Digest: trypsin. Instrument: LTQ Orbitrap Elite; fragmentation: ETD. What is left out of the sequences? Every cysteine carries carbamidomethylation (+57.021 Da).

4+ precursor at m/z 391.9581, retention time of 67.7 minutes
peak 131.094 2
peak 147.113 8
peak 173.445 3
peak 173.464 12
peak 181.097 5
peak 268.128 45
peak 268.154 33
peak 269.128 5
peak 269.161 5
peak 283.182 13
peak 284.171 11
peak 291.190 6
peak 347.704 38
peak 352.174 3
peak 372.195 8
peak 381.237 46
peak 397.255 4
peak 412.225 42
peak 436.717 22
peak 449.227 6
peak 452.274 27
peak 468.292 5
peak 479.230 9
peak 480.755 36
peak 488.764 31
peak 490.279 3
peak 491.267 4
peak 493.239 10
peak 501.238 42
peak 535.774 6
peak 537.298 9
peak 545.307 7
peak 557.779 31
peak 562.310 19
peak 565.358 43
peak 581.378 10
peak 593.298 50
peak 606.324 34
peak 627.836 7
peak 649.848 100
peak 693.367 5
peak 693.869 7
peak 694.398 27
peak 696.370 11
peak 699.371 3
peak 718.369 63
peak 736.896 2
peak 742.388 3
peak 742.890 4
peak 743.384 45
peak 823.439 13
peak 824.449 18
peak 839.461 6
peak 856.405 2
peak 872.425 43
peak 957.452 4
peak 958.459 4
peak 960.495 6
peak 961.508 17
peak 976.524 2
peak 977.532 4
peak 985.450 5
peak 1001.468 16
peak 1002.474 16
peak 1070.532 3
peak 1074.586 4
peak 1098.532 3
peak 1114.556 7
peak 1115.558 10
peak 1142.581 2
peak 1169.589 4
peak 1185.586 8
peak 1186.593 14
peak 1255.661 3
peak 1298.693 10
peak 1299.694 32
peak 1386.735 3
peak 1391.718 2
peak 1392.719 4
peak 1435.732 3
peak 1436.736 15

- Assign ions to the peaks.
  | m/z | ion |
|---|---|
| 147.113 | y1 +K |
| 284.171 | y2 +H |
| 397.255 | y3 +L |
| 468.292 | y4 +A |
| 581.378 | y5 +I |
| 839.461 | y7 +EE |
| 976.524 | y8 +H |
| 131.094 | z1 +K |
| 268.154 | z2 +H |
| 381.237 | z3 +L |
| 452.274 | z4 +A |
| 565.358 | z5 +I |
| 283.182 | z5^2 |
| 694.398 | z6 +E |
| 347.704 | z6^2 |
| 823.439 | z7 +E |
| 412.225 | z7^2 |
| 960.495 | z8 +H |
| 480.755 | z8^2 |
| 537.298 | z9^2 +L |
| 693.367 | z12^2 +SQP |
| 181.097 | c1 +Y |
| 268.128 | c2 +S |
| 493.239 | c4 +QP |
| 606.324 | c5 +L |
| 743.384 | c6 +H |
| 372.195 | c6^2 |
| 872.425 | c7 +E |
| 436.717 | c7^2 |
| 1001.468 | c8 +E |
| 501.238 | c8^2 |
| 1114.556 | c9 +I |
| 557.779 | c9^2 |
| 1185.586 | c10 +A |
| 593.298 | c10^2 |
| 1435.732 | c12 +LH |
| 718.369 | c12^2 |
| 269.161 | z2+H |
| 824.449 | z7+H |
| 961.508 | z8+H |
| 1074.586 | z9+H |
| 1386.735 | z12+H |
| 693.869 | z12^2+i |
| 1002.474 | c8+i |

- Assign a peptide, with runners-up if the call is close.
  {"YSQPLHEEIALHK": "99%"}

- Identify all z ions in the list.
  z1, z2, z3, z4, z5, z6, z7, z8, z9 and z12.

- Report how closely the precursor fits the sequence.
  Taking 391.9584 as the calculated m/z, the error equals -0.8 ppm.